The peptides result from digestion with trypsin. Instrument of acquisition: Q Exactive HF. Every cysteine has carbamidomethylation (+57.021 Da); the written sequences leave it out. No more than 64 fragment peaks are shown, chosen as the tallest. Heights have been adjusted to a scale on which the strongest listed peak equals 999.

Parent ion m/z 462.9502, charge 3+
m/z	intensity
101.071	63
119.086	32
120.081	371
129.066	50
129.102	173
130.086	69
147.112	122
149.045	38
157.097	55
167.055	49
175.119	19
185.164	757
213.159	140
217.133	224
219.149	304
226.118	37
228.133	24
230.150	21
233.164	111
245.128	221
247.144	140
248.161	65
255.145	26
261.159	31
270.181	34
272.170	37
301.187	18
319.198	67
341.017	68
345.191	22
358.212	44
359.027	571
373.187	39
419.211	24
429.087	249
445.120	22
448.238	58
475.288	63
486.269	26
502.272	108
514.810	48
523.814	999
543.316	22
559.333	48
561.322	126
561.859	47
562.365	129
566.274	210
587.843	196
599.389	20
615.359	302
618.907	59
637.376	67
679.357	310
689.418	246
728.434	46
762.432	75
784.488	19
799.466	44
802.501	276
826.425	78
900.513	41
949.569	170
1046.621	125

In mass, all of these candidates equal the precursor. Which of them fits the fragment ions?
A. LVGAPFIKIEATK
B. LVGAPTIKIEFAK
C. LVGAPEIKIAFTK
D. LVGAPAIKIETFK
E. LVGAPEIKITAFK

A, sequence LVGAPFIKIEATK. b and y ions matched in the spectrum: 16 for A, 10 for B, 11 for C, 10 for D and 10 for E.

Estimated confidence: 0.99
Annotated peaks: 101.071 internal GA-CO, 120.081 F immonium, 129.066 internal GA, 129.102 y1-H2O, 130.086 y1-NH3, 147.112 y1, 157.097 internal VG, 185.164 a2, 213.159 b2, 217.133 internal PF-CO, 226.118 internal GAP, 228.133 internal VGA, 230.150 y2-H2O, 233.164 internal FI-CO, 245.128 internal PF, 248.161 y2, 261.159 internal FI, 270.181 b3, 301.187 y3-H2O, 319.198 y3, 358.212 internal PFI, 373.187 internal GAPF, 448.238 y4, 475.288 y8 2+, 514.810 y9-H2O 2+, 523.814 y9 2+, 543.316 y5-H2O, 559.333 y10 2+, 561.322 y5, 587.843 y11 2+, 599.389 internal PFIKI, 637.376 y12 2+, 689.418 y6, 728.434 internal PFIKIE, 784.488 y7-H2O, 802.501 y7, 949.569 y8, 1046.621 y9